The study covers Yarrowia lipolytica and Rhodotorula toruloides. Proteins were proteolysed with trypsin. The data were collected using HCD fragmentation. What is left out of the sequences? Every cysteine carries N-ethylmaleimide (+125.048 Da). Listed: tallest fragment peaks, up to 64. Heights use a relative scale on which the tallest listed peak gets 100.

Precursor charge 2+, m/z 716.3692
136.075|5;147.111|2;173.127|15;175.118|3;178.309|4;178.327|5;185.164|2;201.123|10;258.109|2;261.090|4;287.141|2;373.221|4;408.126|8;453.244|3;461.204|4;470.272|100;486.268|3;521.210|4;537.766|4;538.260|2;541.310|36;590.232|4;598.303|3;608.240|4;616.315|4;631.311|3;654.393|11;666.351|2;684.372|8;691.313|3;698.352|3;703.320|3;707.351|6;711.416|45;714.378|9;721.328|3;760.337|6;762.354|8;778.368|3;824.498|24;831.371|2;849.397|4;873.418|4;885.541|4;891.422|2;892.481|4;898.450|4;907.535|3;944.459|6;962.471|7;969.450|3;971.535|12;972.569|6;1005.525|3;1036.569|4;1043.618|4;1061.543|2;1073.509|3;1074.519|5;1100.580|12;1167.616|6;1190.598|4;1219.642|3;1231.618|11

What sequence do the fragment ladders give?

Neutral precursor mass: 1430.724 Da, from m/z 716.3692 at charge 2+.

y ladder, starting at 19.018 for water plus a proton, read from the C-terminus:
y1 175.118: +156.100 = R
y3 373.221: +198.103 = a gap that could be P + T
y4 470.272: +97.051 = P
y5 541.310: +71.038 = A
y6 654.393: +113.083 = L/I
y7 711.416: +57.023 = G
y8 824.498: +113.082 = L/I
y9 971.535: +147.037 = M(+15.99)
y10 1100.580: +129.045 = E
y11 1231.618: +131.038 = M
Last y ion to MH+: 200.11 = a gap that could be L/I + S, or T + V

b ladder as read from the N-terminus, with a proton (1.007) as the base:
b2 201.123: +200.116 = a gap that could be L/I + S, or T + V
b4 461.204: +260.081 = a gap that could be E + M
b5 608.240: +147.036 = M(+15.99)
b6 721.328: +113.088 = L/I
b8 891.422: +170.094 = a gap that could be A + V, or G + L/I
b9 962.471: +71.049 = A

Together the steps give <gap 200.116>MEM(+15.99)LGLAP<gap 198.103>R, with each open stretch written as its mass. L stands for leucine or isoleucine, which have the same mass.

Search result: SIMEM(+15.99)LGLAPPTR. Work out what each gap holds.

200.116: SI, 200.116 by calculation
198.103: PT, 198.100 by calculation
Calculated mass 1430.726 Da; observed 1430.724 Da.

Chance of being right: 0.99
Peak labels: 470.272 y4, 711.416 y7, 541.310 y5, 824.498 y8, 173.127 a2, 1100.580 y10, 971.535 y9, 1231.618 y11, 654.393 y6, 201.123 b2, 408.126 internal MEM(+15.99), 684.372 prec-CH4SO++, 962.471 b9, 760.337 b7-H2O, 707.351 prec-H2O++, 1167.616 y11-CH4SO, 944.459 b9-H2O, 521.210 internal IMEM(+15.99), 873.418 b8-H2O, 373.221 y3, 616.315 y11++, 590.232 b5-H2O, 608.240 b5, 261.090 internal ME, 461.204 b4, 453.244 y4-NH3, 907.535 y9-CH4SO, 703.320 b6-H2O, 486.268 y9++, 721.328 b6, 175.118 y1, 891.422 b8